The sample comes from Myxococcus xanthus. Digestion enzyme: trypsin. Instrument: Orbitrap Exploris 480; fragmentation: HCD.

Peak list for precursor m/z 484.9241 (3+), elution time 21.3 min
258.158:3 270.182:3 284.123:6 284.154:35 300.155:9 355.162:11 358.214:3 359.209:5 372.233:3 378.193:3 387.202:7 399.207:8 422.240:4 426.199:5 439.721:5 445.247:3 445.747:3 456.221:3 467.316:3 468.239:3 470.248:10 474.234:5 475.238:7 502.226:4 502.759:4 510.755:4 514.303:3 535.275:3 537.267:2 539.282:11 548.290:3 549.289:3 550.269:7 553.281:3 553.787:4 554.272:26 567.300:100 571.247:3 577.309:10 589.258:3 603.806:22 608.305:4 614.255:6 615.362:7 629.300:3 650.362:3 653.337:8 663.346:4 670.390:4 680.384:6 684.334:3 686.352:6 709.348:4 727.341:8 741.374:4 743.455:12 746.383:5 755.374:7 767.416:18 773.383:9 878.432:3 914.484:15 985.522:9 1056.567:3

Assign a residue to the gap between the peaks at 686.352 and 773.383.
Gap of 87.031 observed, consistent with residue mass 87.032 for serine (S).

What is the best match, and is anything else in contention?
* LADPAAFSIPASHR (prob. 99%)

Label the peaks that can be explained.
284.123 int(ADP), 284.154 y5++, 300.155 b3, 355.162 int(ADPA), 387.202 int(PAAF), 399.207 y3, 445.247 int(FSIP), 470.248 y4, 474.234 int(PAAFS), 539.282 b6, 549.289 y5-H2O, 550.269 y5-NH3, 567.300 y5, 577.309 y11++, 680.384 y6, 686.352 b7, 755.374 b8-H2O, 767.416 y7, 773.383 b8, 914.484 y8, 985.522 y9, 1056.567 y10

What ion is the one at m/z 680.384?
The ion observed at m/z 680.384 is y6. It represents the last 6 residues (IPASHR), charge 1+.

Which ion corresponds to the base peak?
m/z 567.300 represents y5, namely the last 5 residues (PASHR), charge 1+.

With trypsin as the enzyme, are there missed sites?
None were missed.

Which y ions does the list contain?
y3, y4, y5, y6, y7, y8, y9, y10 and y11.